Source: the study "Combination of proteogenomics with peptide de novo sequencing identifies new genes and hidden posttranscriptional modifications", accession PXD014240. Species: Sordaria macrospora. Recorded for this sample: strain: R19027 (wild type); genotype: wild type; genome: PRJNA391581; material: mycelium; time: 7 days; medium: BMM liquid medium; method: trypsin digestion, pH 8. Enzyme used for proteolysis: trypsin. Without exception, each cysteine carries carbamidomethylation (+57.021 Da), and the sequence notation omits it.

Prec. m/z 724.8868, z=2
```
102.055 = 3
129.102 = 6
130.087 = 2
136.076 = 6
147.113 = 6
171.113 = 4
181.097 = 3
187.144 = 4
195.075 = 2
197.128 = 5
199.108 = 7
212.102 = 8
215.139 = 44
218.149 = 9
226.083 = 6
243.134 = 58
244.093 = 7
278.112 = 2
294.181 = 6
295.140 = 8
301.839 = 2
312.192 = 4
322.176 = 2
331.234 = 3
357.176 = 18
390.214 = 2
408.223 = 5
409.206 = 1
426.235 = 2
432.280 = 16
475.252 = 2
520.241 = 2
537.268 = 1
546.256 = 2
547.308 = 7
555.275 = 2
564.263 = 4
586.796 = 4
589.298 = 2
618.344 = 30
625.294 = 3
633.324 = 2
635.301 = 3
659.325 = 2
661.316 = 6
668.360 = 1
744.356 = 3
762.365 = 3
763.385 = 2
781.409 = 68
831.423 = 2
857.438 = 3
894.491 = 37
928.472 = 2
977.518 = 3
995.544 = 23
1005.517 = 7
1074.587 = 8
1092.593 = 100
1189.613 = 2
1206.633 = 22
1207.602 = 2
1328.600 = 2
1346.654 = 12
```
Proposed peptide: LENPTLYADTLAK
Posterior probability: 99%
Other candidates: none found
Modified residues: none; Chemical formula: C65H105N15O22; Monoisotopic mass: 1447.7559 Da; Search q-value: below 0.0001; Protein's organism: Sordaria macrospora; Measured neutral mass: 1447.759 Da
Peak labels:
ion	m/z
y10	1092.59
y7	781.41
b2	243.13
a2	215.14
y8	894.49
y6	618.34
y9	995.54
y11	1206.63
b3	357.18
y4	432.28
y2	218.15
int(NP)	212.10
y10-H2O	1074.59
int(EN)	244.09
int(PT)	199.11
y5	547.31
int(EN-H2O)	226.08
y1-H2O	129.10
int(PTLYAD)	661.32
Imm-Y	136.08
y1	147.11
int(PTL-H2O)	294.18
int(PT-CO)	171.11
int(PTL)	312.19
int(PT-H2O)	181.10
Imm-E	102.06
y3	331.23
int(PTLY)	475.25
y1-NH3	130.09
int(NPTL)	426.24
b7	831.42
y11-NH3	1189.61
b5	555.28
b5-H2O	537.27
b6	668.36